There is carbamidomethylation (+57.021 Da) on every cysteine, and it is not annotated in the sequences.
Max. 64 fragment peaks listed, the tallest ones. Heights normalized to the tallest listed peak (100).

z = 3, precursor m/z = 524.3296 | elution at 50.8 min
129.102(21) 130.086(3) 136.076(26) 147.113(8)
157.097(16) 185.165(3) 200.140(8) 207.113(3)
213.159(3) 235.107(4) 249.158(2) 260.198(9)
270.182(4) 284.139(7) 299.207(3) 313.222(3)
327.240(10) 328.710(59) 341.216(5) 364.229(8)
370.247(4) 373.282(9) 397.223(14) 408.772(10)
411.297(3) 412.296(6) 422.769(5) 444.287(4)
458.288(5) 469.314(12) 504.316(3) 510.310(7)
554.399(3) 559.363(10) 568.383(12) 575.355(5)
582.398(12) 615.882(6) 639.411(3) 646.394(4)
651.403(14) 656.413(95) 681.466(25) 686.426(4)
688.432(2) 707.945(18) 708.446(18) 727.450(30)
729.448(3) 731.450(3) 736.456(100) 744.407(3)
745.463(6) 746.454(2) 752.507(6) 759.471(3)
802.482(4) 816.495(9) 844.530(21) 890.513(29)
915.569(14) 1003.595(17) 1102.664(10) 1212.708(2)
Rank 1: VGLAKVLYAPWLLK - 0.99
Modifications: none; Molecular formula: C79H127N17O16; Calculated monoisotopic mass: 1569.9647 Da; Precursor error: +1.5 ppm; Bonds covered: 13 of 13
Marked peaks: 147.113 = y1, 260.198 = y2, 373.282 = y3, 559.363 = y4, 656.413 = y5, 328.710 = y5++, 727.450 = y6, 364.229 = y6++, 890.513 = y7, 1003.595 = y8, 1102.664 = y9, 615.882 = y10++, 651.403 = y11++, 707.945 = y12++, 736.456 = y13++, 157.097 = b2, 270.182 = b3, 341.216 = b4, 469.314 = b5, 568.383 = b6, 681.466 = b7, 844.530 = b8, 422.769 = b8++, 915.569 = b9, 458.288 = b9++, 130.086 = y1-NH3, 129.102 = a2, 313.222 = a4, 185.165 = int VL-CO, 200.140 = int AK, 207.113 = int YA-CO, 213.159 = int VL, 235.107 = int YA, 284.139 = int PW, 299.207 = int AKV, 370.247 = int GLAK, 397.223 = int PWL, 504.316 = int KVLY, 510.310 = int PWLL, 136.076 = imm Y, 708.446 = y12++ 13C

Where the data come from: Experimental condition: run type: standard. Precursors were fragmented using HCD. Origin: chemical peptide synthesis.